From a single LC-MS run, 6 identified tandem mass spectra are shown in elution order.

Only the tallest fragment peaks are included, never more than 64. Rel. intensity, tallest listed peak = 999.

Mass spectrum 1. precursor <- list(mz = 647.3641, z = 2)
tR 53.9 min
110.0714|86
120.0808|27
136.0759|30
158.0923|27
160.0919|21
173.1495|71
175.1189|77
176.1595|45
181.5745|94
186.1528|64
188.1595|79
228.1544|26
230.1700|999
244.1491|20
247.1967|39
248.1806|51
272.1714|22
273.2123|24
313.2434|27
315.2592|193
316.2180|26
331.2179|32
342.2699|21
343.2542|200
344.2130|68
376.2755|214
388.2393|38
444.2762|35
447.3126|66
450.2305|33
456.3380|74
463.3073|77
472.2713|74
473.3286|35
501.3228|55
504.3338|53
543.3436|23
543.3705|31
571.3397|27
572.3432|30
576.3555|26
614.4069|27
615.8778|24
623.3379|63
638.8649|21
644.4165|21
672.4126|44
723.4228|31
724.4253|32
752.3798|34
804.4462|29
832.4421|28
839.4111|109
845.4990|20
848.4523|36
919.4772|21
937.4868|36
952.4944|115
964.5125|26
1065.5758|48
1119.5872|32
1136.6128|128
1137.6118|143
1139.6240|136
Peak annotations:
ion	m/z
y(1)	175.1189
y(4)	450.2305
b(1)	331.2179
b(2)	388.2393
b(3)	501.3228
b(4)	614.4069
y(1)-NH3	158.0923
a(3)	473.3286
tag ion	230.1700
Call: (+229.16)-TGLLTETSSR
Estimated confidence: fairly confident
Runners-up: none
Probably co-isolated: (+229.16)-IISEC(+57.02)SK(+229.16), 2+, precursor 647.88. Ions: y(1) 376.2755, b(2) 456.3380, y(2) 463.3073, b(3) 543.3705, y(3) 623.3379, b(4) 672.4126, y(4) 752.3798, b(5) 832.4421, y(5) 839.4111, b(6) 919.4772, y(6) 952.4944

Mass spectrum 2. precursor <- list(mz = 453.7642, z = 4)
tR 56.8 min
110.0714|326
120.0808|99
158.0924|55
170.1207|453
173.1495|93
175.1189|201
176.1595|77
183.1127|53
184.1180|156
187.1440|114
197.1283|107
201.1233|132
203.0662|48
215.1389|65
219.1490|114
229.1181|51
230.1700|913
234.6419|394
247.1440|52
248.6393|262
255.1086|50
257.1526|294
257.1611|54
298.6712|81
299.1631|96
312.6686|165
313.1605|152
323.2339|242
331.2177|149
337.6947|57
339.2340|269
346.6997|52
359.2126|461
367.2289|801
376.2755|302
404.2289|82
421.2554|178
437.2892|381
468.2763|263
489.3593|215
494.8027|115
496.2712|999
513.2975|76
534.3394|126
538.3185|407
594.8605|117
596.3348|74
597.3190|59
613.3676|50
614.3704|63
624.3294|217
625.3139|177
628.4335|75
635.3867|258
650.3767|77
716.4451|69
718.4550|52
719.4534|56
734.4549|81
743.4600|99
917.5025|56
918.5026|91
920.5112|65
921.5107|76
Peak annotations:
ion	m/z
y(1)	376.2755
y(2)	489.3593
y(3)++	323.2339
y(5)++	437.2892
y(6)++	494.8027
y(7)++	538.3185
y(7)+++	359.2126
y(8)++	594.8605
b(1)	367.2289
b(1)++	184.1180
b(2)	496.2712
b(2)++	248.6393
b(3)	624.3294
b(3)++	312.6686
y(3)-NH3	628.4335
y(4)-NH3	743.4600
y(9)-NH3++	650.3767
a(1)	339.2340
a(2)	468.2763
a(3)	596.3348
internal-IS-H2O	183.1127
internal-IS	201.1233
internal-SD	203.0662
internal-DL	229.1181
immonium H	110.0714
tag ion	230.1700
Call: (+229.16)-HEQISDLDRLK(+229.16)
Estimated confidence: confident
Runners-up: none
Probably co-isolated: (+229.16)-EHEVTIFVR, 3+, precursor 453.59. Ions: y(1) 175.1189, y(3) 421.2554, y(4) 534.3394, b(3) 625.3139, y(5) 635.3867, y(6) 734.4549

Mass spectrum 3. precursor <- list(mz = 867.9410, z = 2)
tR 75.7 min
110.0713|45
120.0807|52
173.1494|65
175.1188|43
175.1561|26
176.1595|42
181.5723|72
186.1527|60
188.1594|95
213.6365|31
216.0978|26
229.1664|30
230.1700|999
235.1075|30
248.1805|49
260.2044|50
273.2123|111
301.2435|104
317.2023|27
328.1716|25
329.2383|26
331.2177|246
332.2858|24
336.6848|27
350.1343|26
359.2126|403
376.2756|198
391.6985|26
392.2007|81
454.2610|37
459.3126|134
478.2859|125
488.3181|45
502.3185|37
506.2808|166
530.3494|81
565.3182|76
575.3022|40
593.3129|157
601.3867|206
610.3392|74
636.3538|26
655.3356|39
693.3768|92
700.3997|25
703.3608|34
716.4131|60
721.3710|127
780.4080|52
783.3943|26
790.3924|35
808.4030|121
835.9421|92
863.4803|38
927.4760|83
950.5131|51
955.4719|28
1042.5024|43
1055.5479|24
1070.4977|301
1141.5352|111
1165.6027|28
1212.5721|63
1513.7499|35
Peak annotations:
ion	m/z
y(1)	376.2756
y(5)	780.4080
y(6)	927.4760
b(1)	359.2126
b(2)	506.2808
b(3)	593.3129
b(4)	721.3710
b(5)	808.4030
b(6)	955.4719
b(7)	1070.4977
b(8)	1141.5352
b(9)	1212.5721
y(2)-CH4SO	459.3126
y(3)-CH4SO	530.3494
y(4)-CH4SO	601.3867
y(5)-CH4SO	716.4131
y(6)-CH4SO	863.4803
y(7)-CH4SO	950.5131
y(9)-CH4SO	1165.6027
b(3)-H2O	575.3022
b(4)-H2O	703.3608
b(5)-H2O	790.3924
a(1)	331.2177
a(2)	478.2859
a(3)	565.3182
a(4)	693.3768
a(7)	1042.5024
parent-CH4SO++	835.9421
internal-SQ	216.0978
internal-FS	235.1075
internal-SFD	350.1343
immonium F	120.0807
tag ion	230.1700
Call: (+229.16)-EFSQSFDAAM(+15.99)K(+229.16)
Estimated confidence: confident
Runners-up: none
Probably co-isolated: (+229.16)-SHSNQLVTDC(+57.02)ISAM(+15.99)NPDTVLR, 3+, precursor 868.43. Ions: y(1) 175.1188, b(2) 454.2610, y(4) 488.3181, b(4) 655.3356, y(6) 700.3997, b(5) 783.3943

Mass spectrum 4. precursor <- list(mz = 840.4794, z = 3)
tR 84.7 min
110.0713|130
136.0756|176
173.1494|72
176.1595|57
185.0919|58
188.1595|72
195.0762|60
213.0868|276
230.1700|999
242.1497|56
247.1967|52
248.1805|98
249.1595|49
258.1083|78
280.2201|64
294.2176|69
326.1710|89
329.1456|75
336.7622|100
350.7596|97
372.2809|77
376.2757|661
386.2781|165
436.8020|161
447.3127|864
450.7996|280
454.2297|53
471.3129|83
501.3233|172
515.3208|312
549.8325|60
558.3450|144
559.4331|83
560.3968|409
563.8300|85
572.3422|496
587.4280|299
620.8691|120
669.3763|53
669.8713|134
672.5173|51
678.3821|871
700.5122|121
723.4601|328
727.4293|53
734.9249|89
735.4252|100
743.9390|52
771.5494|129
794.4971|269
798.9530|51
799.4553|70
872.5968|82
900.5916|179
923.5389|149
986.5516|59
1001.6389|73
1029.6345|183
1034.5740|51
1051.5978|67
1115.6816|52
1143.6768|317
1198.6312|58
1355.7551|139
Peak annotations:
ion	m/z
y(1)	376.2757
y(2)	447.3127
y(3)	560.3968
y(4)	723.4601
y(5)	794.4971
y(6)	923.5389
y(7)	1051.5978
b(1)	587.4280
b(1)++	294.2176
b(2)	700.5122
b(2)++	350.7596
b(3)	771.5494
b(3)++	386.2781
b(4)	900.5916
b(4)++	450.7996
b(5)	1029.6345
b(5)++	515.3208
b(6)	1143.6768
b(6)++	572.3422
b(7)++	620.8691
b(8)	1355.7551
b(8)++	678.3821
b(9)++	734.9249
b(10)++	798.9530
y(7)-NH3	1034.5740
b(6)-NH3++	563.8300
b(8)-H2O++	669.3763
b(8)-NH3++	669.8713
a(1)	559.4331
a(2)	672.5173
a(4)	872.5968
a(5)	1001.6389
a(6)	1115.6816
internal-PD-CO	185.0919
internal-PD	213.0868
internal-LQ	242.1497
internal-QE	258.1083
internal-PDL	326.1710
internal-QEA	329.1456
internal-PDLQ	454.2297
immonium Y	136.0756
tag ion	230.1700
b(9)++ iso1	735.4252
b(10)++ iso1	799.4553
Call: (+229.16)-K(+229.16)LAEENPDLQEAYIAK(+229.16)
Estimated confidence: confident
Runners-up: none

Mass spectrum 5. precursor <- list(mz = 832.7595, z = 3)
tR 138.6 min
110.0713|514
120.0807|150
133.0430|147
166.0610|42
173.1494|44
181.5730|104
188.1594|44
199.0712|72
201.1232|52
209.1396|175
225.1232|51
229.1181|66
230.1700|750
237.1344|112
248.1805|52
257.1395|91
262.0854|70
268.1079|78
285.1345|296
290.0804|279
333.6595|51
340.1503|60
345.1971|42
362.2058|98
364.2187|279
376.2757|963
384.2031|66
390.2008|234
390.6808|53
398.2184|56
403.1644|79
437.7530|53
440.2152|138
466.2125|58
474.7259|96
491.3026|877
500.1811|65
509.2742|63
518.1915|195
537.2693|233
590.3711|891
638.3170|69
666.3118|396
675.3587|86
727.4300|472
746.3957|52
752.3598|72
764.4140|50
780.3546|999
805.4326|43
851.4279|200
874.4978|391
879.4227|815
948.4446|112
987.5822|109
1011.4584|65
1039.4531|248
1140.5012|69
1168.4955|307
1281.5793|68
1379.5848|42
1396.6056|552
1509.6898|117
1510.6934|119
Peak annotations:
ion	m/z
y(1)	376.2757
y(2)	491.3026
y(3)	590.3711
y(4)	727.4300
y(4)++	364.2187
y(5)	874.4978
y(5)++	437.7530
y(6)	987.5822
b(1)	390.2008
b(2)	537.2693
b(3)	666.3118
b(4)	780.3546
b(5)	879.4227
b(6)	1039.4531
b(7)	1168.4955
b(8)	1281.5793
b(9)	1396.6056
b(10)	1509.6898
b(9)-NH3	1379.5848
a(1)	362.2058
a(2)	509.2742
a(3)	638.3170
a(4)	752.3598
a(5)	851.4279
a(6)	1011.4584
a(7)	1140.5012
internal-LD-CO	201.1232
internal-HV-CO	209.1396
internal-LD	229.1181
internal-HV	237.1344
internal-FH-CO	257.1395
internal-C(+57.02)E-CO	262.0854
internal-FH	285.1345
internal-C(+57.02)E	290.0804
internal-FHV	384.2031
internal-IFH	398.2184
internal-C(+57.02)EL	403.1644
internal-C(+57.02)ELD	518.1915
immonium H	110.0713
immonium F	120.0807
immonium C(cam)	133.0430
tag ion	230.1700
b(10) iso1	1510.6934
Call: (+229.16)-C(+57.02)FENVC(+57.02)ELDLIFHVDK(+229.16)
Estimated confidence: confident
Runners-up: none

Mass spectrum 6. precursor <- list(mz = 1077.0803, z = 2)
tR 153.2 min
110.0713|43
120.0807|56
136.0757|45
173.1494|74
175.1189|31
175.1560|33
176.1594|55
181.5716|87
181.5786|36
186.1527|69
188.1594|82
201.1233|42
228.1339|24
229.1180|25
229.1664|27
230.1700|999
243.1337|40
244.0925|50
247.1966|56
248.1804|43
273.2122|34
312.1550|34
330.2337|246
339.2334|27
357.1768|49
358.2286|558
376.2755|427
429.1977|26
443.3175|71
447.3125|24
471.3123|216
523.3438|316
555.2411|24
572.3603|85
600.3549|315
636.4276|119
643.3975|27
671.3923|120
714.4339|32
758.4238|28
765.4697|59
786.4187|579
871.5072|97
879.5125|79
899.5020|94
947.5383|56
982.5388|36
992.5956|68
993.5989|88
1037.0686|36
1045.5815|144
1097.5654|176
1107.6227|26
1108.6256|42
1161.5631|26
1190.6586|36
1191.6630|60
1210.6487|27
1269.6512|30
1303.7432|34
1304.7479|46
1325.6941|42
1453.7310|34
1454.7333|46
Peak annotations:
ion	m/z
y(1)	376.2755
y(2)	523.3438
y(3)	636.4276
y(4)	765.4697
y(5)	879.5125
y(6)	992.5956
y(7)	1107.6227
b(1)	358.2286
b(2)	471.3123
b(3)	600.3549
b(4)	671.3923
b(5)	786.4187
b(6)	899.5020
b(8)	1161.5631
y(8)-CH4SO	1190.6586
y(9)-CH4SO	1303.7432
b(7)-CH4SO	982.5388
b(8)-CH4SO	1097.5654
b(9)-CH4SO	1210.6487
b(11)-CH4SO	1453.7310
a(1)	330.2337
a(2)	443.3175
a(3)	572.3603
a(4)	643.3975
a(5)	758.4238
a(6)	871.5072
internal-DI-CO	201.1233
internal-IN	228.1339
internal-DI	229.1180
internal-LE	243.1337
internal-NE	244.0925
internal-INE	357.1768
internal-LEAD	429.1977
immonium F	120.0807
tag ion	230.1700
y(9)-CH4SO iso1	1304.7479
b(11)-CH4SO iso1	1454.7333
Call: (+229.16)-QLEADIM(+15.99)DINEIFK(+229.16)
Estimated confidence: confident
Runners-up: none

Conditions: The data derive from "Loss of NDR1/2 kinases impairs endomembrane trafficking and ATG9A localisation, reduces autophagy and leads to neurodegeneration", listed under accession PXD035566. The specimen is from Mus musculus. The study asks how loss of the kinases NDR1 and NDR2 in neurons affects brain proteostasis, endocytosis and autophagy. Hippocampi from five neuron-specific Ndr1/2 double knockout mice and five control littermates at postnatal day 20 were TMT 10-plex labelled and analysed for total proteome and phosphoproteome. Only two runs are deposited: one high-pH fraction of the total proteome acquired with two fragmentation methods. Conditions of this sample: strain: C57BL/6J background; material: hippocampus; time: postnatal day 20; extract: total proteome (phospho-enrichment flow-through), high-pH reversed-phase fraction; tmt mix: 5 control and 5 Ndr1/2 double knockout hippocampi; fraction: high-pH fraction 4. Proteins were subjected to digestion with trypsin. MS/MS on Orbitrap Eclipse, fragmentation by HCD.